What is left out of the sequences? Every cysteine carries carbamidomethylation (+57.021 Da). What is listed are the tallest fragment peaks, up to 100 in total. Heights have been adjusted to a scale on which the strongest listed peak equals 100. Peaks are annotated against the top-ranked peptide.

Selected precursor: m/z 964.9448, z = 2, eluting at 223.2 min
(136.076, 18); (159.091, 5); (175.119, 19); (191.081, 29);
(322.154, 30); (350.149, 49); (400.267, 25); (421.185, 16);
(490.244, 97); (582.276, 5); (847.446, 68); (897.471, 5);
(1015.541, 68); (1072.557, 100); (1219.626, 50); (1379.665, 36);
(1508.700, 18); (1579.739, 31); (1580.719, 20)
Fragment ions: 136.08: imm(Y), 159.09: imm(W), 175.12: y1, 322.15: a2, 350.15: b2, 421.19: b3, 490.24: y4, 847.45: y7, 1015.54: y9, 1072.56: y10, 1219.63: y11, 1379.67: y12, 1508.70: y13, 1579.74: y14
Candidate sequences:
* YWAECFGPAPFLPMSR [very strong]
Explained intensity: 88%
Bonds covered: 9 of 15
From protein: UPF0313 protein PP_4872 (PP_4872, Q88DF3)
Species: Pseudomonas putida
Residues whose order the peaks leave open: Y1-W2, P8-A9, P10-L12, P13-S15

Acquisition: In terms of species, the sample is from Pseudomonas putida KT2440. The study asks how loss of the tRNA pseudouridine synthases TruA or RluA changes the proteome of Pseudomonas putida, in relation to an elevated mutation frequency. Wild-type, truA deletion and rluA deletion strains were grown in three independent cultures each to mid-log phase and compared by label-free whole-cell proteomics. Experimental condition: strain: PaW85 (KT2440 isogenic); material: whole cells; genotype: rluA deletion; medium: M9 glucose + casamino acids; time: mid-log phase. The protease used was trypsin. Which instrument? LTQ Orbitrap XL.